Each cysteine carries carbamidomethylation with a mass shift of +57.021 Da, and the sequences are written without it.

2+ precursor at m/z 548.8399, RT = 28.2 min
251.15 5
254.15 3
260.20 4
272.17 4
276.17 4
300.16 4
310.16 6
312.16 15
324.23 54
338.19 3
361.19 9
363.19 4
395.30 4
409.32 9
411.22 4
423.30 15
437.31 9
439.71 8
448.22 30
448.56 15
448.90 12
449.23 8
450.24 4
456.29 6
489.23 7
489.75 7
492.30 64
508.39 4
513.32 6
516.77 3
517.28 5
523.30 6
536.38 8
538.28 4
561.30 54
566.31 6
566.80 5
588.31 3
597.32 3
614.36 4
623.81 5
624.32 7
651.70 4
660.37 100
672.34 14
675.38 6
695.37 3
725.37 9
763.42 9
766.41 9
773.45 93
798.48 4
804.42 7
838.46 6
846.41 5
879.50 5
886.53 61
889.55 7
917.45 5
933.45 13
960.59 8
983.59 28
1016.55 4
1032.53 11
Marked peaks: 448.22: y4+ | 561.30: y5+ | 660.37: y6+ | 773.45: y7+ | 886.53: y8+ | 983.59: y9+ | 492.30: y9++ | 324.23: b3+ | 437.31: b4+ | 536.38: b5+ | 409.32: a4+ | 508.39: a5+ | 423.30: int(PLIV)
ID: IPLIVLSADR, secure, 99%
Elemental formula: C50H89N13O14
Theoretical neutral mass: 1095.6652 Da
Error: +0.0 ppm
Matched intensity: 62%
Bonds covered: 6 of 9
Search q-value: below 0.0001
Stretches of unproven order: S7-R10
Probably mixed in: HAQLFQLLK, charge 2, m/z 549.33; its peaks: 260.20: y2+ | 450.24: b4+ | 597.32: b5+ | 725.37: b6+ | 889.55: y7+ | 960.59: y8+

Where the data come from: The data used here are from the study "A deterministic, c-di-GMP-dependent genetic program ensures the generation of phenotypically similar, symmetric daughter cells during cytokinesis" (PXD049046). Material from Myxococcus xanthus was analysed. Recorded for this sample: material: cells; treatment: biotin 100 µM and cephalexin 35 µg/ml; time: 4 h; medium: 1% CTT liquid medium; extract: streptavidin enrichment of biotinylated proteins, on-bead tryptic digest. Proteins were digested with trypsin. These are HCD spectra acquired on Orbitrap Exploris 480.